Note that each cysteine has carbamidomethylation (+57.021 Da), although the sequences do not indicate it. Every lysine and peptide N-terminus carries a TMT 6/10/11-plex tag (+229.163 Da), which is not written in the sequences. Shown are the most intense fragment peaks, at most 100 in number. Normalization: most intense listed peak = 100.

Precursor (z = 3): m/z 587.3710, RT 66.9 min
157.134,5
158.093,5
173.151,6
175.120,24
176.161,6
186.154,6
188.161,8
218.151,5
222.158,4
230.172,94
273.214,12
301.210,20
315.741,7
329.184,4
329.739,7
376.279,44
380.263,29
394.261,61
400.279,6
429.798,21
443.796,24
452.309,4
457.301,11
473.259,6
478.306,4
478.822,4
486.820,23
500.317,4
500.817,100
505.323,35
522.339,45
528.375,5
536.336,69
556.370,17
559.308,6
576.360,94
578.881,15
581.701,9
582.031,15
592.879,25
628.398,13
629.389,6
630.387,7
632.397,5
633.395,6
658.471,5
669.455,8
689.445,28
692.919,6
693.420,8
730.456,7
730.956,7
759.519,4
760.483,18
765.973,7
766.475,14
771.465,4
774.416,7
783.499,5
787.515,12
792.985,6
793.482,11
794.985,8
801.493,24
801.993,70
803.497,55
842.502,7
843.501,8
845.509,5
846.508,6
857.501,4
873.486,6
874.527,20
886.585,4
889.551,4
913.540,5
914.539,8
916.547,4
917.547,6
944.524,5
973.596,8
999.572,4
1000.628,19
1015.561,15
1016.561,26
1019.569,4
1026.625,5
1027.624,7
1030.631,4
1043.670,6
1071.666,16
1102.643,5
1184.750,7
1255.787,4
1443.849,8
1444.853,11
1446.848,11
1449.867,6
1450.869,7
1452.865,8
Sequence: AKEVNAIAEK
Match confidence: 99%
Modifications: only the fixed ones | Molecular formula: C70[13C]12H141N16[15N]3O22 | Monoisotopic mass: 1759.0812 Da | Precursor mass error: +5.6 ppm | Share of listed intensity explained: 54% | Neutral mass: 1759.091 Da | Residues the ladder does not order: none
Fragment matches:
230.17	intact tag
273.21	a1
301.21	b1
329.74	b2(2+)
376.28	y1
394.26	b3(2+)
443.80	b4(2+)
500.82	b5(2+)
505.32	y2
536.34	b6(2+)
576.36	y3
581.70	precursor-17(3+)
582.03	precursor-17(3+) isotope
592.88	b7(2+)
628.40	b8(2+)
658.47	b2
689.45	y4
692.92	b9(2+)
693.42	b9(2+) isotope
730.46	y9(2+)
730.96	y9(2+) isotope
759.52	a3
760.48	y5
787.52	b3
857.50	y6-17
874.53	y6
886.59	b4
973.60	y7
1000.63	b5
1043.67	a6
1071.67	b6
1102.64	y8
1184.75	b7
1255.79	b8

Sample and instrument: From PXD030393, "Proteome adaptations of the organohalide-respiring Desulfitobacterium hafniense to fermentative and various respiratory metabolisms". In terms of species, the sample is from Desulfitobacterium hafniense DCB-2. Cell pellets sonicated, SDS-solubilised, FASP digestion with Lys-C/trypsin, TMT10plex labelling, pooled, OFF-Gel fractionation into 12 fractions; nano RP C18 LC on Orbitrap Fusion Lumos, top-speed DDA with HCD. The sample: strain: DCB-2; material: cells; extract: OFF-Gel peptide fraction; fraction: 07. Protease for the digest: trypsin. Which instrument and fragmentation? Orbitrap Fusion Lumos and HCD.